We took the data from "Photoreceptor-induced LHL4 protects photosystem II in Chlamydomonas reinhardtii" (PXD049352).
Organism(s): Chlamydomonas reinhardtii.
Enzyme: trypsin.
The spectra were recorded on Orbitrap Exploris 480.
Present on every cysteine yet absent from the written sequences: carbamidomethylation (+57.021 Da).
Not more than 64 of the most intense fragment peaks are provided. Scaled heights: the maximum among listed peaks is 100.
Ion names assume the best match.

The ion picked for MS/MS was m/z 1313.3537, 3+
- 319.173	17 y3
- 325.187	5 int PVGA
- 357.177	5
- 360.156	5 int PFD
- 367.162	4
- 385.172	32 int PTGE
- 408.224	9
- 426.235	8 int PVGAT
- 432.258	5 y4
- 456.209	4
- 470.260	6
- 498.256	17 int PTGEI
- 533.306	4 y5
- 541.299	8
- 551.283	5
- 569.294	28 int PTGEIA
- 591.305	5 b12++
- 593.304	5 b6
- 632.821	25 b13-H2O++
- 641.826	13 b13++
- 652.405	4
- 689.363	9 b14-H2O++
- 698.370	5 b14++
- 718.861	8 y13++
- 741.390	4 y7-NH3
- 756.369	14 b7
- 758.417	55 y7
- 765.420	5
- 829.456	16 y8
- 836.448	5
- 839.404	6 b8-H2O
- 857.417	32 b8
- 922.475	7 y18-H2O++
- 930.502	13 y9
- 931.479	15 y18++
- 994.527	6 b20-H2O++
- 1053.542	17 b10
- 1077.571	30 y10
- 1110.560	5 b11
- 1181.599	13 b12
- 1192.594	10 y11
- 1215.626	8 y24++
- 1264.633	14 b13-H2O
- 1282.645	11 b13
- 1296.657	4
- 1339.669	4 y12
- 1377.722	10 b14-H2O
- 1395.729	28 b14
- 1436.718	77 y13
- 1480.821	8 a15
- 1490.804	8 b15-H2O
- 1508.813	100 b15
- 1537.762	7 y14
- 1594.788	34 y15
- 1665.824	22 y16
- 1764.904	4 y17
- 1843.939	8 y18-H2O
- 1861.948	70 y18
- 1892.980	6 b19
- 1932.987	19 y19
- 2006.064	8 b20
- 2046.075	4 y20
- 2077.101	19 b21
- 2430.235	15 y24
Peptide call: LVGADHYTPVGATLIPTGEIAPVAGTPFDFTAPQTIGSR [very high, 99%]
Chemical formula: C179H277N45O55 | Calculated mass: 3937.0262 Da | Mass error: +3.3 ppm | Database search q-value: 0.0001 | Source protein: Aldose 1-epimerase (CHLRE_06g262050v5, A8HXA9) | Precursor neutral mass: 3937.039 Da